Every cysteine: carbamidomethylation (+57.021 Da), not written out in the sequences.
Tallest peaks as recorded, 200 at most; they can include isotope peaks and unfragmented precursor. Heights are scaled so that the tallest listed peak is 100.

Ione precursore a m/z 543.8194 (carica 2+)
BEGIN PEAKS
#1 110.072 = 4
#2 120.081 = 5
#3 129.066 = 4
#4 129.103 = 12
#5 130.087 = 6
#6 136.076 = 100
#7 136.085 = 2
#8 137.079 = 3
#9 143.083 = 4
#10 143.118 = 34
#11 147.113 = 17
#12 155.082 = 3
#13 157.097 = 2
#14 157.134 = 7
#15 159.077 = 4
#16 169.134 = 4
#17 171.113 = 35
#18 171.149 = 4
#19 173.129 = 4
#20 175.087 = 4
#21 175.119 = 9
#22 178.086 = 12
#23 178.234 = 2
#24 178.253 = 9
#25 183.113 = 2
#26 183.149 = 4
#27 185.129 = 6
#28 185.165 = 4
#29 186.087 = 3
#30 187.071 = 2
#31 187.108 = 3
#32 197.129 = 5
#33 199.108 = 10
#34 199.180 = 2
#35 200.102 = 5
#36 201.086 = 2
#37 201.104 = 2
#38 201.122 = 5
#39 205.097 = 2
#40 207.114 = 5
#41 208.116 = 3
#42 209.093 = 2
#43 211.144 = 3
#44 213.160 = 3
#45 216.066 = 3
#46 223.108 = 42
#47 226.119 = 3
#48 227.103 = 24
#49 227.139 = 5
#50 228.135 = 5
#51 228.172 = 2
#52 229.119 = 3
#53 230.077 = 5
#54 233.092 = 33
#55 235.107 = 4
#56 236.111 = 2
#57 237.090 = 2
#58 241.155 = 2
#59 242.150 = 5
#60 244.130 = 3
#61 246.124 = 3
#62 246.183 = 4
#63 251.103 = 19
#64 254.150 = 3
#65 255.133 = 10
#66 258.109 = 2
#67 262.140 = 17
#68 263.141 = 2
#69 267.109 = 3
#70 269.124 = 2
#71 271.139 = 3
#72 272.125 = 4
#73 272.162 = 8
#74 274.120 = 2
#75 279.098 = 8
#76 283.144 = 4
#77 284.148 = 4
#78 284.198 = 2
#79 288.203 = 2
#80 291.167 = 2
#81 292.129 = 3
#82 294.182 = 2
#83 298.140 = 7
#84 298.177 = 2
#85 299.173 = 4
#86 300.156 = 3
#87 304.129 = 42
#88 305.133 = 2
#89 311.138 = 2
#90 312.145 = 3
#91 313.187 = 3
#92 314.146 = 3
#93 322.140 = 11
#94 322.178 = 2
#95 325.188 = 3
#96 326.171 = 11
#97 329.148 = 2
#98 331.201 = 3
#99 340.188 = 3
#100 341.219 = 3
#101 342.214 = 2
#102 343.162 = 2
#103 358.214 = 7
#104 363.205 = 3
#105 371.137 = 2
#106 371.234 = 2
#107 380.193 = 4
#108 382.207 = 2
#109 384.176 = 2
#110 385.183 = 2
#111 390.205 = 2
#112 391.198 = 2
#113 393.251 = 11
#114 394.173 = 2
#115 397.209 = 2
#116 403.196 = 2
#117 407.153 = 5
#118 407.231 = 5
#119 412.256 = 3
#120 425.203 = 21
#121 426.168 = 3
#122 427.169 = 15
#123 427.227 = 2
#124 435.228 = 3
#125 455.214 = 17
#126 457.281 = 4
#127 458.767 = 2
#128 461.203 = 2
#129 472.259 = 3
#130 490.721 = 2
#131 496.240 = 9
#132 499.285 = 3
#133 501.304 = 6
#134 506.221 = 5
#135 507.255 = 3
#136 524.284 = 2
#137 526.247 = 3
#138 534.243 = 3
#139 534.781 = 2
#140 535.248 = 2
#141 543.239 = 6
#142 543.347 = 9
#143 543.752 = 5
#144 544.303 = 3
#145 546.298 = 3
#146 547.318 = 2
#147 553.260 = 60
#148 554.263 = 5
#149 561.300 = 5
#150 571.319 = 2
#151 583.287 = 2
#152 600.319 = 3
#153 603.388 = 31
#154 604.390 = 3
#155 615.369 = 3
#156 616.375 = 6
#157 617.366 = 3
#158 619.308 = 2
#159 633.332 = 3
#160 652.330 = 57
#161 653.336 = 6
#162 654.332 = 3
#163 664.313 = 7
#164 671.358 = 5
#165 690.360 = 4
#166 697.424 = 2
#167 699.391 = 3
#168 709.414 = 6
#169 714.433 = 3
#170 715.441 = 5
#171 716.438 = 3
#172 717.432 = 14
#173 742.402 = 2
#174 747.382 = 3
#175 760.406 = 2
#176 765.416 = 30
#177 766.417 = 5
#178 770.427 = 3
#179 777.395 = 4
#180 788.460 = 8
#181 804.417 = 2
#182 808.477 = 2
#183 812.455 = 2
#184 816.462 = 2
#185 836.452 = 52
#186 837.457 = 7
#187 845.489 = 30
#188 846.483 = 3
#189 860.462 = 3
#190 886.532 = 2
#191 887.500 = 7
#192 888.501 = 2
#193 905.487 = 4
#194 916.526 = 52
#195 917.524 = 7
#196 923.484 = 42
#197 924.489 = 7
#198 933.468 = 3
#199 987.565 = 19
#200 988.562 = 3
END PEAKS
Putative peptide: VAAGANPIFVK
How sure: 99%
PTMs: none
Calculated monoisotopic mass: 1085.6233 Da
Share of listed intensity explained: 23%
Bond coverage: 9 of 10
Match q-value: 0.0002
Observed mass: 1085.624 Da
Order taken from the database: P7-I8
Assignments:
* 120.081 = immonium F
* 129.103 = y1-H2O
* 130.087 = y1-NH3
* 143.118 = a2
* 147.113 = y1
* 171.113 = b2
* 200.102 = AAG internal
* 201.104 = AAG internal isotope
* 228.172 = y2-H2O
* 242.150 = b3
* 246.183 = y2
* 271.139 = AAGA internal
* 299.173 = b4
* 314.146 = AGAN internal
* 325.188 = NPI internal
* 358.214 = PIF internal
* 393.251 = y3
* 457.281 = PIFV internal
* 458.767 = y9²⁺
* 472.259 = NPIF internal
* 603.388 = y5
* 604.390 = y5 isotope
* 717.432 = y6
* 788.460 = y7
* 845.489 = y8
* 916.526 = y9
* 917.524 = y9 isotope
* 987.565 = y10
* 988.562 = y10 isotope

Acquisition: organism=Moorella thermoacetica ATCC 39073. Experimental condition: strain: ATCC 39073. Protease: trypsin. The peptide ions were fragmented by HCD; the mass spectrometer was Orbitrap Fusion Lumos.